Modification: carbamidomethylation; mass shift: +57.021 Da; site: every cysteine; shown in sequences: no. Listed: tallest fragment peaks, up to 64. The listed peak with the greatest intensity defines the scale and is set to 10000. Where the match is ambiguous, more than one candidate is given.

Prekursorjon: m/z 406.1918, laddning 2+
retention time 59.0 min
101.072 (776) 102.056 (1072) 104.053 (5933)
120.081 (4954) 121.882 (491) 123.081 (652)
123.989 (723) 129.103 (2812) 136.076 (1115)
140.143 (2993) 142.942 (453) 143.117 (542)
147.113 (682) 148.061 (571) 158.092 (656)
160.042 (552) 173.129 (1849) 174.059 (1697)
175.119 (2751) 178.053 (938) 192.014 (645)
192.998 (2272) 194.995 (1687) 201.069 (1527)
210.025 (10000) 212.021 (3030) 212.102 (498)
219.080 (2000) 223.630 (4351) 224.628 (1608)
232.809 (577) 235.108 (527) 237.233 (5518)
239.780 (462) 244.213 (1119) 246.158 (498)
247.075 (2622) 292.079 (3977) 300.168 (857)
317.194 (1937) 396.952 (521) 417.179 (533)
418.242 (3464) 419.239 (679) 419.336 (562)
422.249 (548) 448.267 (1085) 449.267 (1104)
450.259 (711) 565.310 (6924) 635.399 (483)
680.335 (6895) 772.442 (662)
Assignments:
175.12  y1
246.16  y2
317.19  y3
418.24  y4
565.31  y5
680.34  y6
247.08  b2
158.09  y1-NH3
300.17  y3-NH3
219.08  a2
104.05  Imm-M
120.08  Imm-F
Best match: MDFTAAR [99%]
PTMs: none
Theoretical neutral mass: 810.3694 Da
Protein match: DnaJ homolog subfamily C member 3 (DNAJC3, Q13217)
Position in protein: 102-108
Species: Homo sapiens

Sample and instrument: The material is from Homo sapiens. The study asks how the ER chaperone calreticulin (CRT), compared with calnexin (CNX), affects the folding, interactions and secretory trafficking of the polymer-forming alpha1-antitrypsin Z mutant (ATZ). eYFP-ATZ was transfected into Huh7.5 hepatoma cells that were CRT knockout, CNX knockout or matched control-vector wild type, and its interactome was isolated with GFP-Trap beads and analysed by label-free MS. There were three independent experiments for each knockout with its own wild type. Protease: trypsin. The fragmentation method was HCD.